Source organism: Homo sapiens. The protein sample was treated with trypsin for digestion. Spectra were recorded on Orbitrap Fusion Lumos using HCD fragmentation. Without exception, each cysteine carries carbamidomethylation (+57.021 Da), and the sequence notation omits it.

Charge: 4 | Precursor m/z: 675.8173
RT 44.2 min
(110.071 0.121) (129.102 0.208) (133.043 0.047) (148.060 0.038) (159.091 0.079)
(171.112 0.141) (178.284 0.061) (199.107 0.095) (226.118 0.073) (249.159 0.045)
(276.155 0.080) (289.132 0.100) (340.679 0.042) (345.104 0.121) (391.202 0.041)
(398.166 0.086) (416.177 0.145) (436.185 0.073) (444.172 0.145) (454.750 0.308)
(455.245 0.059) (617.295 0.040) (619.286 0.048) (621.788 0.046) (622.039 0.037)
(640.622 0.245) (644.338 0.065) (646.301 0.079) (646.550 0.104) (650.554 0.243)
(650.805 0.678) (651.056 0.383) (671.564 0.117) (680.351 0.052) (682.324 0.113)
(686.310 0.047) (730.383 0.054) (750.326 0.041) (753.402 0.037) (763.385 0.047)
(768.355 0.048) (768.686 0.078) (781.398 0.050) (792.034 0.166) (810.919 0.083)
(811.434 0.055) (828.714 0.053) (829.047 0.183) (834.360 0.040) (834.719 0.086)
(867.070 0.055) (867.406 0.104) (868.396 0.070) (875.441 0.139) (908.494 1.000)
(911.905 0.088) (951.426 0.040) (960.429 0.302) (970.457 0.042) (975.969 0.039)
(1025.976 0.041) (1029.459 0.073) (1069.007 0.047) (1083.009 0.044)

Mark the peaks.
148.060 y1, 276.155 y2, 436.185 y3, 750.326 y5, 682.324 y11^2, 868.396 y14^2, 911.905 y15^2, 960.429 y16^2, 640.622 y16^3, 686.310 y17^3, 768.355 y19^3, 792.034 y20^3, 834.719 y21^3, 867.070 y22^3, 650.554 y22^4, 199.107 b2, 644.338 b6, 781.398 b7, 391.202 b7^2, 975.969 b18^2, 1069.007 b19^2, 951.426 y16-H2O^2, 763.385 b7-H2O, 171.112 a2, 753.402 a7, 671.564 p-NH3^4, 680.351 PQAFVH internal, 110.071 imm(H), 133.043 imm(C(cam)), 159.091 imm(W), 650.805 y22^4 M+1, 651.056 y22^4 M+2, 768.686 y19^3 M+1, 867.406 y22^3 M+1

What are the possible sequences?
TPQAFVHPSEQDGERGTLWQCKE
How sure: 0.99